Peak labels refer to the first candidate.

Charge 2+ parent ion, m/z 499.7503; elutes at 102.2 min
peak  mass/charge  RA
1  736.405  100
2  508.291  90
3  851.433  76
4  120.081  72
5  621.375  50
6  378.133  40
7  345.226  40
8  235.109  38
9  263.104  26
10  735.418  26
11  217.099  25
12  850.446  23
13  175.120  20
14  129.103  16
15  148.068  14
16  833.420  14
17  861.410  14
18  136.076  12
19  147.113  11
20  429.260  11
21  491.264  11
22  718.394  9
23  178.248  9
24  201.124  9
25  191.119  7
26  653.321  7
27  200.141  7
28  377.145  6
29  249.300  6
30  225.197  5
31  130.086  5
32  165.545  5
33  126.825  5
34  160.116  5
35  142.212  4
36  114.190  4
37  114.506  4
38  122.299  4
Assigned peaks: 175.120 y1 | 345.226 y3 | 508.291 y4 | 621.375 y5 | 736.405 y6 | 851.433 y7 | 263.104 b2 | 378.133 b3 | 491.264 y4-NH3 | 833.420 y7-H2O | 235.109 a2 | 120.081 F immonium | 136.076 Y immonium
Rank 1: FDN[Deamidated]LYGIR
Estimated confidence: 99%
Competing matches: none found
Elemental formula: C46H67N11O14; Monoisotopic mass: 997.4869 Da; Mass error: -0.8 ppm; Intensity explained: 71%; Bond coverage: 6 of 7; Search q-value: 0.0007; Protein match: Adenosylhomocysteinase (ahcy-1, P27604); Organism: Caenorhabditis elegans

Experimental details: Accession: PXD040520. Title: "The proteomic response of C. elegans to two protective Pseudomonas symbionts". The sample was prepared from Caenorhabditis elegans. Sample details: material: whole body; genotype: wild type; treatment: Pseudomonas lurida MYb11; time: 12 h post L4 (young adult); medium: peptone-free medium plates. Protease: trypsin. Tandem mass spectra were obtained on Orbitrap Fusion Lumos by means of HCD fragmentation.